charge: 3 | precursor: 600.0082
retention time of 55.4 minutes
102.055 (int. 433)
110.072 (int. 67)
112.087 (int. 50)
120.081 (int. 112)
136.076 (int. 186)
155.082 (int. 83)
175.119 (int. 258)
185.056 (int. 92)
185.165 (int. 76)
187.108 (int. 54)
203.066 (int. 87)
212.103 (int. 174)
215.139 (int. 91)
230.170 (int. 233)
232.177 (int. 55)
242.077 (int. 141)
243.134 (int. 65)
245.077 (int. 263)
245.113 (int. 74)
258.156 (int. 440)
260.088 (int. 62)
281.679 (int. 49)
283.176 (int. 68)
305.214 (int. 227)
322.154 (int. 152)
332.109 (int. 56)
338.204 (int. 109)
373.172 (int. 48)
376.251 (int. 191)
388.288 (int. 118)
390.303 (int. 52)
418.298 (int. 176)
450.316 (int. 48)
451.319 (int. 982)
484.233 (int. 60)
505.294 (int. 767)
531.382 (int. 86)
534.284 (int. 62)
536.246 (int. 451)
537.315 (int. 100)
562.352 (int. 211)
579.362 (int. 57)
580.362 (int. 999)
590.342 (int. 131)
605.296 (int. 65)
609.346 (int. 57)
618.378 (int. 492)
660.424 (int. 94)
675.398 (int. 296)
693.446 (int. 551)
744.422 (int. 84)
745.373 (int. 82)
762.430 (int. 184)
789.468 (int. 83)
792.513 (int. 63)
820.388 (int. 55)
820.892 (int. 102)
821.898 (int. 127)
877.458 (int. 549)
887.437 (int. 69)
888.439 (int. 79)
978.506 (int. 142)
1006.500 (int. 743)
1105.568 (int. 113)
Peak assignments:
- y2, 580.362
- y1, 451.319
- b2, 505.294
- b7, 1006.500
- y3, 693.446
- b6, 877.458
- b3, 618.378
- imm E, 102.055
- b4, 675.398
- internal-DE, 245.077
- tag ion, 305.214
- y2-H2O, 562.352
- b1, 376.251
- b5, 762.430
- a7, 978.506
- internal-GSD-H2O, 242.077
- b8, 1105.568
- internal-SD-H2O, 185.056
- internal-EI-CO, 215.139
- internal-SD, 203.066
- b5-H2O, 744.422
- internal-EI, 243.134
- y4, 792.513
- internal-GSD, 260.088
- internal-SDE, 332.109
- y2-H2O²⁺, 281.679
- internal-IGSD, 373.172
Hits:
1) [TMTpro]-AEIGSDEVIEK[TMTpro]	0.99
Mods: a TMTpro tag on the N-terminus and a TMTpro tag on K11
Formula: C66[13C]14H134N14[15N]4O27
Mass error: +0.6 ppm
Matched intensity: 65%
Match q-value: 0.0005
Residues whose order the peaks leave open: none

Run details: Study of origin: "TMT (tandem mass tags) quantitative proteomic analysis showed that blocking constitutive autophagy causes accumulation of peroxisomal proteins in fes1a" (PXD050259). Source organism: Arabidopsis thaliana. Experimental condition: material: seedlings; medium: MS solid medium. Proteins were proteolysed with trypsin. Instrument: Q Exactive HF; fragmentation: HCD.